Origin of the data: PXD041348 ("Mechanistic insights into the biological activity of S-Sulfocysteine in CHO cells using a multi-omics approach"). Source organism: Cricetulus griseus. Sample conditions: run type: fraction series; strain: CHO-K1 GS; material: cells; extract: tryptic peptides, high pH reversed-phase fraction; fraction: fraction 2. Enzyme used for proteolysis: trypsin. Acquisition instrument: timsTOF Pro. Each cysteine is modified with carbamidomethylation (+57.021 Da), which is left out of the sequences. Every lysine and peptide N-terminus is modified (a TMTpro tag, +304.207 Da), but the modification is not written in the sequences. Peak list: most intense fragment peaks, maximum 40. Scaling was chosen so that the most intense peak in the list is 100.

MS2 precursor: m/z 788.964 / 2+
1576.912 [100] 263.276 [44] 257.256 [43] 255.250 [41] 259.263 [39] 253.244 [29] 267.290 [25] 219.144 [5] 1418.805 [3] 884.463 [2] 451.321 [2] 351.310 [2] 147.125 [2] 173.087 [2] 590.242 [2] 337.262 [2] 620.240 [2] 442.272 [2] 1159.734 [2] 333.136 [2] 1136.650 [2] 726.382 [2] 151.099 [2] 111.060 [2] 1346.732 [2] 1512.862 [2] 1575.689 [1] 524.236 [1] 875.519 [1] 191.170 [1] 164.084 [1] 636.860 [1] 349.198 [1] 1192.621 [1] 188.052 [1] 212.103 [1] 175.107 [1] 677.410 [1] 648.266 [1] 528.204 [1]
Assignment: HIEEAIEK
Probability correct: 90%
Not ruled out: nothing close
Modified residues: only the fixed ones
Theoretical neutral mass: 1575.9118 Da
Intensity explained: 28%
Bond coverage: 3 of 7
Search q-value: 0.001
Observed mass: 1575.913 Da
Order not shown by the fragments: I2-A5, I6-E7
Ions assigned:
1576.91	p
884.46	b5
451.32	y1
442.27	b1
875.52	y5-H2O